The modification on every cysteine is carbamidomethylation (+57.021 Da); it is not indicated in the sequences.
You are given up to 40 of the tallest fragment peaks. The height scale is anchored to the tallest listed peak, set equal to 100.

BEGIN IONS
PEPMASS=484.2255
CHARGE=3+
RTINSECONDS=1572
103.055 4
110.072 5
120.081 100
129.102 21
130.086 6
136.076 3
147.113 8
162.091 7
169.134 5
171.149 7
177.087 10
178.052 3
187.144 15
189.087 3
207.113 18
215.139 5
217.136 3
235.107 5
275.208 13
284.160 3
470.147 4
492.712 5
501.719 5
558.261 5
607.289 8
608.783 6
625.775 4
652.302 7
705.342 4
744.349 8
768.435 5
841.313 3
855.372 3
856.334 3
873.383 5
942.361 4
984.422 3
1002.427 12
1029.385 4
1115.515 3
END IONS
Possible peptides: {"FSTIEEHGCDKK": "almost certain, 99%"}
PTMs: only the fixed ones | Chemical formula: C61H95N17O22S | Matched intensity: 79% | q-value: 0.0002 | Observed mass: 1449.655 Da
Identified fragments:
m/z 110.072: H immonium
m/z 120.081: F immonium
m/z 129.102: y1-H2O+
m/z 130.086: y1-NH3+
m/z 147.113: y1+
m/z 187.144: internal-TI-CO
m/z 189.087: internal-ST
m/z 207.113: a2+
m/z 215.139: internal-TI
m/z 235.107: b2+
m/z 275.208: y2+
m/z 470.147: internal-HGCD
m/z 492.712: y8-H2O++
m/z 501.719: y8++
m/z 558.261: y9++
m/z 607.289: y5+
m/z 608.783: y10++
m/z 652.302: y11++
m/z 744.349: y6+
m/z 855.372: y7-H2O+
m/z 873.383: y7+
m/z 984.422: y8-H2O+
m/z 1002.427: y8+
m/z 1115.515: y9+

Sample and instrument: The digest was prepared with trypsin. The instrument was Q Exactive, and the fragmentation method was HCD.